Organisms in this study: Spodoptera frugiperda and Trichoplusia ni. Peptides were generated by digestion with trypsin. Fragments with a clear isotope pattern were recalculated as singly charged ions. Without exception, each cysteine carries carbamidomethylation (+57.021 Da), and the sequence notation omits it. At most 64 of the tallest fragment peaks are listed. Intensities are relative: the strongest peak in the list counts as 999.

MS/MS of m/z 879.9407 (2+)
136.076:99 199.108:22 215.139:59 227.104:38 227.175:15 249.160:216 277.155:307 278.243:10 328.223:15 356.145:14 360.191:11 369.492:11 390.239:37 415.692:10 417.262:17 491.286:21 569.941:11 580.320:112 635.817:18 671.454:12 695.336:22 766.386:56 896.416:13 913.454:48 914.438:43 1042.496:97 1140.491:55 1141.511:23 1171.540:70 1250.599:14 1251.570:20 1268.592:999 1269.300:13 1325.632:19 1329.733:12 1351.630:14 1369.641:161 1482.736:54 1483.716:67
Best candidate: YLLTPEEFADYNRK, firm
Modified residues: none | Chemical formula: C81H119N19O25 | Theoretical neutral mass: 1757.8625 Da | Error: +2.5 ppm | Intensity explained: 87% | Bonds covered: 8 of 13
Fragment assignments:
- imm Y, 136.076
- TP internal, 199.108
- LT internal, 215.139
- PE internal, 227.104
- LL internal, 227.175
- a2, 249.160
- b2, 277.155
- LLT internal, 328.223
- PEE internal, 356.145
- b3, 390.239
- b4, 491.286
- y4, 580.320
- y6, 766.386
- y7, 913.454
- y8, 1042.496
- y9, 1171.540
- y10-17, 1251.570
- y10, 1268.592
- y11-18, 1351.630
- y11, 1369.641
- y12, 1482.736